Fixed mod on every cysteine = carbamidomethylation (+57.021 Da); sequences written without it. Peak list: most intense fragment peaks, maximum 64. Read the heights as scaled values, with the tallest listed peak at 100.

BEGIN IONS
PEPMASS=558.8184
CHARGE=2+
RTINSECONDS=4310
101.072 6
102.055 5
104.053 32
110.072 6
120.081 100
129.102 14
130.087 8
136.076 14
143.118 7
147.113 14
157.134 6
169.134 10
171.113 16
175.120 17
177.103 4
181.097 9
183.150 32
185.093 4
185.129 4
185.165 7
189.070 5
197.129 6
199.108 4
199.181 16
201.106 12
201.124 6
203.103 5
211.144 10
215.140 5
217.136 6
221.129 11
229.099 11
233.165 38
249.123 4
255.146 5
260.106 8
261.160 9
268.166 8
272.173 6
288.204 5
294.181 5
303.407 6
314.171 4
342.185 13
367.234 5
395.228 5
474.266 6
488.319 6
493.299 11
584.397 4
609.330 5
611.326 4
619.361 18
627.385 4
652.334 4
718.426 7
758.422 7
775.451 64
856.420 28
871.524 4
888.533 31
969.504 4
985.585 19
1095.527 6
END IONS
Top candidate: MPIGVMVTLR - secure
Mods: none
Molecular formula: C49H89N13O12S2
Calculated monoisotopic mass: 1115.6195 Da
Error: +2.5 ppm
Intensity explained: 35%
Observed mass: 1115.622 Da
Interpreted peaks:
175.120: y1
288.204: y2
488.319: y4
619.361: y5
718.426: y6
775.451: y7
888.533: y8
985.585: y9
493.299: y9++
229.099: b2
342.185: b3
758.422: y7-NH3
201.106: a2
268.166: internal PIG
367.234: internal PIGV
104.053: M immonium
Apparently also in the isolation window: FLGFEQTFK/2 at m/z 558.79, with y1 147.113, b2 261.160, y2 294.181, y3 395.228, y5 652.334, y7 856.420, y8 969.504

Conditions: Cleavage enzyme: trypsin. The technique used to fragment the peptides was HCD.